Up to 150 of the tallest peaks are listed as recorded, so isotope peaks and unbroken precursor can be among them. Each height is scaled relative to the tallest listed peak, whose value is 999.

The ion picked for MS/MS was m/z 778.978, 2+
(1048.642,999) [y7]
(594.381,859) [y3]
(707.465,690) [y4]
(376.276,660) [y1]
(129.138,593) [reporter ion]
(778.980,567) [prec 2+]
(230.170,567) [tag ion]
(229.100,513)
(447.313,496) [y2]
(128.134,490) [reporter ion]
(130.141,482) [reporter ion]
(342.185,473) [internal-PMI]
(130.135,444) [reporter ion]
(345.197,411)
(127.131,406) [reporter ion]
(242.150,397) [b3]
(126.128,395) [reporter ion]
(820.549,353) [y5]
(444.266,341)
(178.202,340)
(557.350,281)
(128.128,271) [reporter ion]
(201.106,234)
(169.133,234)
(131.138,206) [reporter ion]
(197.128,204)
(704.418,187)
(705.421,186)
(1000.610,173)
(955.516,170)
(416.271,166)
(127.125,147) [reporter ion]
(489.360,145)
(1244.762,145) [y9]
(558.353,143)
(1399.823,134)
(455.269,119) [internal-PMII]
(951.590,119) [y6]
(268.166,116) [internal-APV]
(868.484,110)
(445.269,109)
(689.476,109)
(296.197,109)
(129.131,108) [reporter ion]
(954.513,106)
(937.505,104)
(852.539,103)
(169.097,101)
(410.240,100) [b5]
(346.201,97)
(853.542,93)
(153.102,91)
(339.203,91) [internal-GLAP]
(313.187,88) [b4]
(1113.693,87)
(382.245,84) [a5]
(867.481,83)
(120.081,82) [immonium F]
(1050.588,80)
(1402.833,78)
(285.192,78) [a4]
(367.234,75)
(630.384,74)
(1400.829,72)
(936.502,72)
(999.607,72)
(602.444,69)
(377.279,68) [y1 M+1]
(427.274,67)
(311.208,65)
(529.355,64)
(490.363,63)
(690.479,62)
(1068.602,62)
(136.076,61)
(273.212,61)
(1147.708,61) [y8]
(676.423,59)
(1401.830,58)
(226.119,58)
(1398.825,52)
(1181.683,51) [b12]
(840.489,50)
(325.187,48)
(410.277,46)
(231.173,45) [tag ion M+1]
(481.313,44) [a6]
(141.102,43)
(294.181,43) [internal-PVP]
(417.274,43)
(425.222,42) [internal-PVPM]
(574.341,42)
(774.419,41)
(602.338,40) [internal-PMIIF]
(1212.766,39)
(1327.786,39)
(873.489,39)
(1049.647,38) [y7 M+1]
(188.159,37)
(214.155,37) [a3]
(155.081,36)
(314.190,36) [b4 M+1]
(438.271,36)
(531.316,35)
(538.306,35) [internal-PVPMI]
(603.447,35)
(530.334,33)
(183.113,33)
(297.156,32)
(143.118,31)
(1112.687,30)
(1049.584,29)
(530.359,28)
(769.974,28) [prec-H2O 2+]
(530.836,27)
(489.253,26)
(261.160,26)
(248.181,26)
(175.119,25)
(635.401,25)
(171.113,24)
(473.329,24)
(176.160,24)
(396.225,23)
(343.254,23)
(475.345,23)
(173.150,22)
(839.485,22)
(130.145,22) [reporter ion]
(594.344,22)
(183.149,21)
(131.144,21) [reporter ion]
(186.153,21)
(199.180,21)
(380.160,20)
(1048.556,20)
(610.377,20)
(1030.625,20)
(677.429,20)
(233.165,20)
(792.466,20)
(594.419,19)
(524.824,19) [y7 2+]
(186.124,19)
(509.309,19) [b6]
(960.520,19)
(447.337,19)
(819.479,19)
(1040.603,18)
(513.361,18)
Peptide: AGLAPVPMIIFAK[TMT6plex] (99%)
Monoisotopic mass: 1555.9363 Da
Explained intensity: 58%
Taxon: Mus musculus
Stretches of unproven order: A1-L3
Looks chimeric with: [TMT6plex]-DVIFYSILK[TMT6plex] (2+, m/z 778.48): b2 444.266, y2 489.360, b3 557.350, y3 602.444, y4 689.476, b4 704.418, y5 852.539, b5 867.481, b6 954.513, y6 999.607, y7 1112.687

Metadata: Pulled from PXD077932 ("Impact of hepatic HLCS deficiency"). The sample analysed here came from Mus musculus. Proteolytic enzyme: trypsin. The mass spectrometer used was Orbitrap Fusion Lumos, with HCD as the fragmentation method.